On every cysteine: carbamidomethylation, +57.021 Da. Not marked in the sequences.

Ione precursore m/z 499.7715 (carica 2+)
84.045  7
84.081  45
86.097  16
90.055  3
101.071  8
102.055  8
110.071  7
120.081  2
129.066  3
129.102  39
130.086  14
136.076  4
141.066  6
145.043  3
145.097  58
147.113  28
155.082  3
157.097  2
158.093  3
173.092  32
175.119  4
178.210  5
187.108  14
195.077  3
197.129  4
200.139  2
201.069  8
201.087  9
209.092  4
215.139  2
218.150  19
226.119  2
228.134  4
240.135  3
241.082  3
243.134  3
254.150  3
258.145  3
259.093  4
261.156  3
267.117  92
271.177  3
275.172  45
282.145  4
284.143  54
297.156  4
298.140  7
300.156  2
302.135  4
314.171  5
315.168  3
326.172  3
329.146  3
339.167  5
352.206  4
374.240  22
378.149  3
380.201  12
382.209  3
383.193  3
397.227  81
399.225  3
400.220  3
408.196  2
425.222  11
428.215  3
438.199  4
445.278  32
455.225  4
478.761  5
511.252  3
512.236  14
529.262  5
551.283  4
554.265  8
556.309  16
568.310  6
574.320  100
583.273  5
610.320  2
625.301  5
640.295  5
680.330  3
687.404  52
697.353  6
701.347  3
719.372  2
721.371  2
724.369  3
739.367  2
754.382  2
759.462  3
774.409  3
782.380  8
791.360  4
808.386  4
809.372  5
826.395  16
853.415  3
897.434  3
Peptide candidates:
1. [+42.0106]-E[-18.0106]SALQKNGK | 0.90
Modifications: acetylation on the N-terminus and cyclisation to pyroglutamate on E1; Formula: C42H71N13O15; Monoisotopic mass: 997.5193 Da; Error: +9.2 ppm; Cleavages seen: 4 of 8; Precursor neutral mass: 997.528 Da
Ion assignments: 147.11 -> y1, 574.32 -> y5, 687.40 -> y6, 241.08 -> b2, 129.10 -> y1-H2O, 130.09 -> y1-NH3, 187.11 -> y2-NH3, 400.22 -> internal SALQ, 84.05 -> immonium Q-NH3, 84.08 -> immonium K-NH3, 86.10 -> immonium L/I, 101.07 -> immonium Q

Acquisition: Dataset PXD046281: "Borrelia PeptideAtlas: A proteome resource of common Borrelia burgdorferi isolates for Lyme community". Sample organism: Borreliella burgdorferi. Conditions of this sample: run type: fraction series; strain: B31-5A4; extract: total proteome, high pH reversed-phase fractionation; fraction: fraction 5.